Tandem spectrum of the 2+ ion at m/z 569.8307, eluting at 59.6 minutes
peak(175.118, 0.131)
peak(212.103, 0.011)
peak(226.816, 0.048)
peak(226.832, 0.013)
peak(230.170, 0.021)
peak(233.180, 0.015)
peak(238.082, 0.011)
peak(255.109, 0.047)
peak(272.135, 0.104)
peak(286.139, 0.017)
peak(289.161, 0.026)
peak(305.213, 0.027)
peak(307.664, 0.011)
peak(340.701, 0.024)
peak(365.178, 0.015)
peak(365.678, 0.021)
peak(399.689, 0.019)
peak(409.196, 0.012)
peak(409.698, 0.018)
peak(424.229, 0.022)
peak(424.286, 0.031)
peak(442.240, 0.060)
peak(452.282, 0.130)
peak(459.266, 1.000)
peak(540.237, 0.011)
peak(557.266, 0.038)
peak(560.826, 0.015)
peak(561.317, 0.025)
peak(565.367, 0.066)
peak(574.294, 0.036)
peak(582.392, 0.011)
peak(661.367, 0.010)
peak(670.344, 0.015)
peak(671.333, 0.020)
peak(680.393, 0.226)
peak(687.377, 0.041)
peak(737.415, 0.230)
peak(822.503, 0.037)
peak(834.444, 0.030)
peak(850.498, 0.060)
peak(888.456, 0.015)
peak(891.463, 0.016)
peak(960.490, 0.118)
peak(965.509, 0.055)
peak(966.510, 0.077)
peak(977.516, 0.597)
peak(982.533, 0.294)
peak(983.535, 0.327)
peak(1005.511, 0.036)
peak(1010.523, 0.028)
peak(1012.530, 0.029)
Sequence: (+304.21)-FIDGINR (65%) or (+304.21)-FIDGLNR (35%)
The sequence fits with Ile and with Leu.
Precursor neutral mass: 1137.647 Da
Labelled peaks (best match): 175.12 = y1; 289.16 = y2; 459.27 = y4; 574.29 = y5; 687.38 = y6; 452.28 = b1; 565.37 = b2; 680.39 = b3; 737.42 = b4; 850.50 = b5; 272.14 = y2-NH3; 442.24 = y4-NH3; 557.27 = y5-NH3; 424.29 = a1; 822.50 = a5; 560.83 = p-H2O++; 561.32 = p-NH3++; 286.14 = internal IDG; 305.21 = whole tag

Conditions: Sample: Bdellovibrio bacteriovorus HD100. Sample details: strain: HD100 and K-12 MG1655; material: cell pellet; genotype: wild type; medium: Ca/HEPES buffer. Proteins were cut into peptides with trypsin. Spectrometer: Orbitrap Fusion Lumos.